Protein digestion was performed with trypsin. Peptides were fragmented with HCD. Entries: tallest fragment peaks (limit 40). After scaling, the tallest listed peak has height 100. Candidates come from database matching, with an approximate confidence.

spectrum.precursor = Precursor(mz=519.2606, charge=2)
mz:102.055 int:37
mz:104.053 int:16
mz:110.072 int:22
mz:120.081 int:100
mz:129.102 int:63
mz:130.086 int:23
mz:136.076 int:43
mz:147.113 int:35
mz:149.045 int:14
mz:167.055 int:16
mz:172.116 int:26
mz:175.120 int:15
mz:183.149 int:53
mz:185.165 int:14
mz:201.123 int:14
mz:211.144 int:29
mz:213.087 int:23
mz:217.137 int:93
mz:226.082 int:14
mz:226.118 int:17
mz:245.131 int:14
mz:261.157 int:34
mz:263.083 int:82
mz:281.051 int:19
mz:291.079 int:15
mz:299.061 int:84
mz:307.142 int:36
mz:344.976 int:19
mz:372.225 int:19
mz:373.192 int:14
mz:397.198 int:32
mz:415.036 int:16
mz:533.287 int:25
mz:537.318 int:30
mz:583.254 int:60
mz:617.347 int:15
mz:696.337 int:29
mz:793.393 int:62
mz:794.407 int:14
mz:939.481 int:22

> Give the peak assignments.
147.113 is y1 +K, 307.142 is y2 +C(cam), 583.254 is y4 +FE, 696.337 is y5 +I, 793.393 is y6 +P, 397.198 is y6++, 245.131 is b2 +ML, 129.102 is y1-H2O, 130.086 is y1-NH3, 217.137 is a2, 102.055 is imm. E, 104.053 is imm. M, 120.081 is imm. F

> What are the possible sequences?
MLPIFEC(cam)K
Assignment confidence: confident, 99%
Close rivals: none found

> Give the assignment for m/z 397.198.
m/z: 397.198 | Ion: y6++ | Description: the last 6 residues (PIFECK), charge 2+

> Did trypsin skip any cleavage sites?
No missed cleavages.

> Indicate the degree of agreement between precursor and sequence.
Using the theoretical m/z of 519.2616, one obtains an error of -1.8 ppm.